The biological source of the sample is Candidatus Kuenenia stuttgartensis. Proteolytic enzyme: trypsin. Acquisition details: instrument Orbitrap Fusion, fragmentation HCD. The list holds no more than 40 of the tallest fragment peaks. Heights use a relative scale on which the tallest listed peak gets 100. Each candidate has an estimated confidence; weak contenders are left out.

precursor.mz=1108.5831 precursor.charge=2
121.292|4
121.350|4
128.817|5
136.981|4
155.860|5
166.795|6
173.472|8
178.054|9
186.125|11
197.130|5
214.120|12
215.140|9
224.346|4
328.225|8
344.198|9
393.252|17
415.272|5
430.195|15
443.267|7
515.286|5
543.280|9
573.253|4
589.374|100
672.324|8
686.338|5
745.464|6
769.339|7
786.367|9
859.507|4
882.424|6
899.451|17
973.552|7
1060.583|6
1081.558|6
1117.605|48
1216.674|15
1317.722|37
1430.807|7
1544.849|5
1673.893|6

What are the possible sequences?
NVTDIENITVGSNNGVPVFVK
Chance of being right: 99%

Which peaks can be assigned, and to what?
186.125 = a(2); 197.130 = int VP; 214.120 = b(2); 215.140 = int IT; 344.198 = int PVF; 393.252 = y(3); 430.195 = b(4); 443.267 = int VPVF; 515.286 = a(5); 543.280 = b(5); 589.374 = y(5); 672.324 = b(6); 745.464 = y(7); 769.339 = b(7)-NH3; 786.367 = b(7); 859.507 = y(8); 882.424 = b(8)-NH3; 899.451 = b(8); 973.552 = y(9); 1060.583 = y(10); 1081.558 = b(10)-H2O; 1117.605 = y(11); 1216.674 = y(12); 1317.722 = y(13); 1430.807 = y(14); 1544.849 = y(15); 1673.893 = y(16)

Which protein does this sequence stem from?
Cobalt-zinc-cadmium resistance protein CzcA (czcA, Q1Q4X2, Kuenenia stuttgartiensis), residues 237 to 257.

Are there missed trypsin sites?
Zero.

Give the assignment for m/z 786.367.
The peak at m/z 786.367 is the ion b(7), which here means the first 7 residues (NVTDIEN), charge 1+.